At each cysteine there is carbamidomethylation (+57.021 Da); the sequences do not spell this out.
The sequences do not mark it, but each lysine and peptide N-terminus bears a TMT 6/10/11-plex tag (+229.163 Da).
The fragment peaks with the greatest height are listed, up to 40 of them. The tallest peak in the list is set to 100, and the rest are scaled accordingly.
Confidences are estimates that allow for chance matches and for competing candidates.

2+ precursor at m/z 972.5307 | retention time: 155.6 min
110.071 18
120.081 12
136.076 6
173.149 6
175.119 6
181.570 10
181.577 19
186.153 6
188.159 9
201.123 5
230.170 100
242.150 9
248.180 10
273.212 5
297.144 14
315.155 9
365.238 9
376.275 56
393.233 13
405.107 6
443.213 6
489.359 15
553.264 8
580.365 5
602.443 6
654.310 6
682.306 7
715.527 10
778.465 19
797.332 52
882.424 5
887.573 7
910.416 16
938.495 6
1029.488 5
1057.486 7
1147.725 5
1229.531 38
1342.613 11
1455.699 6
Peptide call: YCEDLFGDLLLK (99%)
PTMs: only the fixed ones | Molecular formula: C84[13C]8H144N16[15N]2O25S | Calculated mass: 1943.0480 Da | Error: -0.6 ppm | Explained intensity: 72% | Cleavages seen: 10 of 11 | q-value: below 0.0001 | Neutral mass: 1943.047 Da | Residues the ladder does not order: G7-D8
Peak identities:
120.08,F immonium
136.08,Y immonium
230.17,cleaved tag
365.24,a1
376.28,y1
393.23,b1
405.11,internal CED
489.36,y2
553.26,b2
602.44,y3
654.31,a3
682.31,b3
715.53,y4
797.33,b4
882.42,a5
887.57,y6
910.42,b5
1029.49,a6
1057.49,b6
1147.73,y8
1229.53,b8
1342.61,b9
1455.70,b10

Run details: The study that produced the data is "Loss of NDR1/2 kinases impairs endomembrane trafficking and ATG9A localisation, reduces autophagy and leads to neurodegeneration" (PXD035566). The specimen is from Mus musculus. Conditions of this sample: strain: C57BL/6J background; material: hippocampus; time: postnatal day 20; extract: total proteome (phospho-enrichment flow-through), high-pH reversed-phase fraction; tmt mix: 5 control and 5 Ndr1/2 double knockout hippocampi; fraction: high-pH fraction 4. The proteins had been digested by trypsin. Recorded with HCD fragmentation (instrument: Orbitrap Eclipse).